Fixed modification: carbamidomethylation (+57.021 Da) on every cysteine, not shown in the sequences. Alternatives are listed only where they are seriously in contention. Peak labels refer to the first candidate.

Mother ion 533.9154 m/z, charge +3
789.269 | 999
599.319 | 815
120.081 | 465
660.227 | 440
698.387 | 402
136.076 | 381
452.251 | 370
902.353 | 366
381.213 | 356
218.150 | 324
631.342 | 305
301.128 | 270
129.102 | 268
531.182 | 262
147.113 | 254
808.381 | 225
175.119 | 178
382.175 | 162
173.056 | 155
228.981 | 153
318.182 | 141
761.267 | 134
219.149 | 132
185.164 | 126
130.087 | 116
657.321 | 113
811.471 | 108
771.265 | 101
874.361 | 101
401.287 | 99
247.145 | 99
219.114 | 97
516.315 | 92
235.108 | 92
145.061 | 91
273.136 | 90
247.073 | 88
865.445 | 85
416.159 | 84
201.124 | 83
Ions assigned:
imm(F)	120.081
y1-H2O	129.102
y1-NH3	130.087
imm(Y)	136.076
y1	147.113
y2-NH3	201.124
y2	218.150
int FA	219.114
int VF-CO	219.149
int AY	235.108
int VF	247.145
a2	273.136
b2	301.128
int VFA	318.182
y3	381.213
int FAY	382.175
b3	416.159
y4	452.251
b4	531.182
y5	599.319
b5	660.227
y6	698.387
b6-H2O	771.265
b6	789.269
y7	811.471
a7	874.361
b7	902.353
Peptide matches:
1) HYDDEELVFAYAK, 99%
Modified residues: none; Formula: C74H102N16O24; Calculated mass: 1598.7253 Da; Intensity explained: 80%; Bonds covered: 11 of 12; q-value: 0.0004; Observed mass: 1598.724 Da; Order taken from the database: H1-Y2

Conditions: Proteolysis: trypsin. The spectra come from Orbitrap Exploris 480, and fragmentation was by HCD.